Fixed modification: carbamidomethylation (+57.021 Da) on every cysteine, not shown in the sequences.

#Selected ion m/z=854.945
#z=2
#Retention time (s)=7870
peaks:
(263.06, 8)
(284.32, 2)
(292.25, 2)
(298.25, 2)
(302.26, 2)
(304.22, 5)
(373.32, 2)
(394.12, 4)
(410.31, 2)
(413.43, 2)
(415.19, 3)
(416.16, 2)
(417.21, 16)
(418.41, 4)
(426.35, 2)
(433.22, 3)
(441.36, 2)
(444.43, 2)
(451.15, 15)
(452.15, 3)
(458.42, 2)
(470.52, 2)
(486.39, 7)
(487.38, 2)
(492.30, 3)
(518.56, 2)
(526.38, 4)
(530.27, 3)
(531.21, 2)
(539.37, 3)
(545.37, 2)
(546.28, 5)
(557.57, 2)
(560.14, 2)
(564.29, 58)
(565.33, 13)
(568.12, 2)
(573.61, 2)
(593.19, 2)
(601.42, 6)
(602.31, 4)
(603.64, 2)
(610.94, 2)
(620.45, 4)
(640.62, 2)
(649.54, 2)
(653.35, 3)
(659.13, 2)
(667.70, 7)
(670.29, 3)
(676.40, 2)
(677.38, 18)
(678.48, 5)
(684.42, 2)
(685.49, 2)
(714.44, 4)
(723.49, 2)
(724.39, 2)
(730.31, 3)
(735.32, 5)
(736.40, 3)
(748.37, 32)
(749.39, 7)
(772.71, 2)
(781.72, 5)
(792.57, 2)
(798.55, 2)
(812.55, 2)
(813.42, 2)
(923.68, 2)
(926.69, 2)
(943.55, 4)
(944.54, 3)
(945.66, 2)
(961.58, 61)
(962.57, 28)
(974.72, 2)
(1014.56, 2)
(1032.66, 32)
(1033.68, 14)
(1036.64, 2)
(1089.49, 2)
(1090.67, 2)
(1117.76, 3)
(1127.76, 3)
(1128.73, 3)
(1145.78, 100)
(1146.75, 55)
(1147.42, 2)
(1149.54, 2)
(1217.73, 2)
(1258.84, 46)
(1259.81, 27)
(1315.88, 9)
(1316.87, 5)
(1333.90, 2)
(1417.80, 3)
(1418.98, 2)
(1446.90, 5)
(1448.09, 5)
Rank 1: YKSLQDIIAILGMDE
ID confidence: very strong
Molecular formula: C76H125N17O25S; Theoretical neutral mass: 1707.8753 Da; Bonds covered: 10 of 14; Precursor neutral mass: 1707.875 Da; Order taken from the database: Y1-K2, S3-L4, D14-E15
Fragment annotation:
y2 263.06
b2 292.25
y3 394.12
y4-H2O 433.22
y4 451.15
y4 13C 452.15
b4 492.30
y5-H2O 546.28
y5 564.29
y5 13C 565.33
b5 620.45
y6 677.38
y6 13C 678.48
y7-H2O 730.31
b6 735.32
y7 748.37
y7 13C 749.39
b8-H2O 943.55
b8 961.58
b8 13C 962.57
b9 1032.66
b9 13C 1033.68
a10 1117.76
b10-H2O 1127.76
b10-NH3 1128.73
b10 1145.78
b10 13C 1146.75
b11 1258.84
b11 13C 1259.81
b12 1315.88
b12 13C 1316.87
y13 1417.80
y13 13C 1418.98
b13 1446.90
b13 13C 1448.09

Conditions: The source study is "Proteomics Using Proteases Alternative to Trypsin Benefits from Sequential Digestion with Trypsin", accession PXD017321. Sample source (organism): Schizosaccharomyces pombe OY26. Recorded for this sample: strain: oy26; material: whole cell lysate; extract: in-gel digest with GluC. Peptides were produced with Glu-C as the protease. These are CID spectra acquired on LTQ Orbitrap Elite. MS2 resolution: low (0.5 m/z tolerance).